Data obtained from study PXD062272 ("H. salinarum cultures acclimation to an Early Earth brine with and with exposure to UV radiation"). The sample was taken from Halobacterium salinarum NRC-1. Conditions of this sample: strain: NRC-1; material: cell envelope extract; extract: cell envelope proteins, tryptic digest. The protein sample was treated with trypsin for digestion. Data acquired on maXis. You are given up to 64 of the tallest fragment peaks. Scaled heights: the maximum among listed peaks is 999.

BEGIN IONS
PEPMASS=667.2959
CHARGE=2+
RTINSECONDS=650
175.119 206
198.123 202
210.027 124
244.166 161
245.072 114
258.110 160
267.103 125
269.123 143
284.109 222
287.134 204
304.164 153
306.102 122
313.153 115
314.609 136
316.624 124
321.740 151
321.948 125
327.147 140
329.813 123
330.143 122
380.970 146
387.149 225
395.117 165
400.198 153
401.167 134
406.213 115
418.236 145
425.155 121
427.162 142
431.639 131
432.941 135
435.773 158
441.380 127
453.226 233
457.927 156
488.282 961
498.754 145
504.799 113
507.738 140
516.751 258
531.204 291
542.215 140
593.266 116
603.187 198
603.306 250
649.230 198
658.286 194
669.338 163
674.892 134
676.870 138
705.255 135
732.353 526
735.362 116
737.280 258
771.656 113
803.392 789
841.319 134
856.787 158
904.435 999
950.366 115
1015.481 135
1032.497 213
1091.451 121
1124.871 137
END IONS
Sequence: DGEQTAEDAIER
ID confidence: very strong, 99%
Mods: none
Elemental formula: C52H84N16O25
Theoretical neutral mass: 1332.5794 Da
Mass error: -1.6 ppm
Share of listed intensity explained: 43%
Stretches of unproven order: D1-E3, A9-I10
Peak assignments:
ion	m/z
y_1	175.119
internal EQ	258.110
y_2-17	287.134
y_2	304.164
internal AEDA	387.149
y_4	488.282
y_9^2	516.751
b_5	531.204
y_5	603.306
prec-18^2	658.286
y_6	732.353
y_7	803.392
y_8	904.435
y_9	1032.497